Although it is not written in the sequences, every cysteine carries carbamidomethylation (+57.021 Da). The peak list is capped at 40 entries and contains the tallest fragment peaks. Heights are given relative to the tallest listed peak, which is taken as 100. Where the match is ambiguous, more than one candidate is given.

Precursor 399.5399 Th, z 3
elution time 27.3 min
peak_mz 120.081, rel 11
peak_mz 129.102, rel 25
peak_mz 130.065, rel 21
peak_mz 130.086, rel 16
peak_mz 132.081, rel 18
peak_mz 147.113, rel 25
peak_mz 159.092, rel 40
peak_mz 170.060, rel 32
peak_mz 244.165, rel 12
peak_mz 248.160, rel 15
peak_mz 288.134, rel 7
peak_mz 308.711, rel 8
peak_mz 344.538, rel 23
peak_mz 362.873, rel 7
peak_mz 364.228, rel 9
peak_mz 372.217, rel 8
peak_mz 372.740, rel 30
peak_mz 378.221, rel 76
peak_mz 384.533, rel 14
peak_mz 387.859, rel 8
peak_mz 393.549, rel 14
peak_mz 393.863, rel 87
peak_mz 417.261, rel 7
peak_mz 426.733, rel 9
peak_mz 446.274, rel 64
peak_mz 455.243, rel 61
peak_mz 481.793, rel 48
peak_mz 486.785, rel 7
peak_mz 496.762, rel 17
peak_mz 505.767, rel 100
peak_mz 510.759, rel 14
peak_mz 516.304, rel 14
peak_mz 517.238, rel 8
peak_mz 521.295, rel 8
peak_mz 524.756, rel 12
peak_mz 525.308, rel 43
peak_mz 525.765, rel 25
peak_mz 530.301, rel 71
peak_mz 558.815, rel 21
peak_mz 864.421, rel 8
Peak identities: 147.113 y1 | 426.733 y7 2+ | 455.243 y8 2+ | 505.767 y9 2+ | 288.134 b2 | 129.102 y1-H2O | 130.086 y1-NH3 | 496.762 y9-H2O 2+ | 517.238 b9-NH3 2+ | 393.863 parent-NH3 3+ | 120.081 imm. F | 159.092 imm. W
Potential peptides: {"WTGTFRVSDK": "90%"}
PTMs: none
Elemental formula: C54H81N15O16
Calculated mass: 1195.5986 Da
Cleavages seen: 4 of 9
Measured neutral mass: 1195.598 Da
Order not shown by the fragments: T4-D9

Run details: Conditions of this sample: run type: standard. Fragmentation: HCD. Source: synthetic peptides.